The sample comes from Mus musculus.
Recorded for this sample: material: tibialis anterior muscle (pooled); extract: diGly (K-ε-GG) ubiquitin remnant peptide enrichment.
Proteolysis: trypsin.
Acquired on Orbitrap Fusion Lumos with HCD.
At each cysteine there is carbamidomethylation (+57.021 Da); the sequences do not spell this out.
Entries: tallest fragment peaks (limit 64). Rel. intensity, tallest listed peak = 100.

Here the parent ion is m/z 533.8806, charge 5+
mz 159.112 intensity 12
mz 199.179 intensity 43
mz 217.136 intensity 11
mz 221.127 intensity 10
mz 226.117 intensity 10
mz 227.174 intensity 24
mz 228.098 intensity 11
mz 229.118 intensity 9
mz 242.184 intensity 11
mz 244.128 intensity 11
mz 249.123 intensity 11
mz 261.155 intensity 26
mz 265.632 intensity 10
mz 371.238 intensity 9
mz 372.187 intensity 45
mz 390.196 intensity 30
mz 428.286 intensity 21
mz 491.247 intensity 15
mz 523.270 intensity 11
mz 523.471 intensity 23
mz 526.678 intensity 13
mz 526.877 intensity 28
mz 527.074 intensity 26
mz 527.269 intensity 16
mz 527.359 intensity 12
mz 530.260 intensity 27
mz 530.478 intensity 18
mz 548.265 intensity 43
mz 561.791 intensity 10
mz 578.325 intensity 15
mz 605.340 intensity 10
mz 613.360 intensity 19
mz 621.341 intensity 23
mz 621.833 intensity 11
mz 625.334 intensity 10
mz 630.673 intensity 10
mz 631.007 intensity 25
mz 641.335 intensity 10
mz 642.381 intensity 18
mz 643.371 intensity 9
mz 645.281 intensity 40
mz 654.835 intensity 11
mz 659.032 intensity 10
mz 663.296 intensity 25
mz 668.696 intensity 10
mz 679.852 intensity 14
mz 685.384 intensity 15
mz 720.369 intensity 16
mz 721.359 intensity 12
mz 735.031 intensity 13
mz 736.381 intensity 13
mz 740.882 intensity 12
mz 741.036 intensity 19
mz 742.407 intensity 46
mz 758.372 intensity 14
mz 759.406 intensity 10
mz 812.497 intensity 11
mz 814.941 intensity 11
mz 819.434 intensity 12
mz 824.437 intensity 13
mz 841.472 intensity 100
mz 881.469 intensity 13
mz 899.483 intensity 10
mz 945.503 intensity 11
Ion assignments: 229.118 -> LD internal, 242.184 -> b2, 244.128 -> y2-NH3, 261.155 -> y2, 265.632 -> y5-H2O++, 372.187 -> y3-H2O, 390.196 -> y3, 428.286 -> b4, 491.247 -> y4, 527.359 -> b5, 530.260 -> y5-H2O, 530.478 -> prec-NH3^5, 548.265 -> y5, 621.341 -> b11++, 630.673 -> b16+++, 642.381 -> b6, 645.281 -> y6-H2O, 663.296 -> y6, 685.384 -> b12++, 758.372 -> y7-H2O, 759.406 -> b20+++, 824.437 -> b14++, 881.469 -> b8-H2O, 899.483 -> b8, 945.503 -> b16++
ID: KLSVVDQEKVDKFMIELDGTENK (confidence 99%)
Error: -0.5 ppm; Cleavages seen: 14 of 22; Taxon: Mus musculus; Stretches of unproven order: K1-L2, S3-V4, Q7-E8, K9-D11, F13-M14, I15-E16, N22-K23